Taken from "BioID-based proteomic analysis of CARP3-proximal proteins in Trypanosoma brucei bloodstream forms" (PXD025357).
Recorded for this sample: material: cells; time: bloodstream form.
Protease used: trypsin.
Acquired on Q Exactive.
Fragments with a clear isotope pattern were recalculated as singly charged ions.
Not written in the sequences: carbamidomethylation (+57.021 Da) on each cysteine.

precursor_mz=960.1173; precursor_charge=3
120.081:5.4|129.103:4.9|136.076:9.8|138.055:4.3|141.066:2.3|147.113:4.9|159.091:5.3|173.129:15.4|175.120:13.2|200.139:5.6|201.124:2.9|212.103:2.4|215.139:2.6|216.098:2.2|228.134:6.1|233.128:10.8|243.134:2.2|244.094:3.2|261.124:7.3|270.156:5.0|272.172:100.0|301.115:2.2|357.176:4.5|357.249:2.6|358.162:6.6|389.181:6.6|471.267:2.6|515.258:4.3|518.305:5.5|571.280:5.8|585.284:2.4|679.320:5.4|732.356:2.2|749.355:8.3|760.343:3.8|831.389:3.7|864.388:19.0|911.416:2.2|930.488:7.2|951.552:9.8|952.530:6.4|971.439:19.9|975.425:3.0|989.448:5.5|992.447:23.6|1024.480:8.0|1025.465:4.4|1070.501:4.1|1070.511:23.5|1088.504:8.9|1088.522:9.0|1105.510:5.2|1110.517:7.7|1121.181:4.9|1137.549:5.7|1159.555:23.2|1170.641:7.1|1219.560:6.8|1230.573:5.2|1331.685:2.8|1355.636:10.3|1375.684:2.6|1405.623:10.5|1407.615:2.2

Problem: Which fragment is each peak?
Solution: [(175.120, "y1"), (272.172, "y2"), (515.258, "y4"), (749.355, "y6"), (864.388, "y7"), (992.447, "y8"), (1105.510, "y9"), (1219.560, "y10"), (1405.623, "y12"), (1024.480, "y20++"), (760.343, "b7"), (831.389, "b8"), (989.448, "b10"), (1088.522, "b11"), (1159.555, "b12"), (1230.573, "b13"), (975.425, "y8-NH3"), (1088.504, "y9-NH3"), (971.439, "b10-H2O"), (1070.511, "b11-H2O"), (173.129, "internal TV-CO"), (200.139, "internal NI-CO"), (201.124, "internal TV"), (216.098, "internal ASG"), (228.134, "internal NI"), (244.094, "internal EN"), (301.115, "internal GEN"), (357.176, "internal ENI"), (120.081, "Imm-F"), (136.076, "Imm-Y")]

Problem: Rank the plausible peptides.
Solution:
- FPCGQGIAGTVAASGVGENIQDAYQDPR, 99%

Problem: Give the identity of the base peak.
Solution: m/z 272.172, ion y2, the last 2 residues (PR), charge 1+.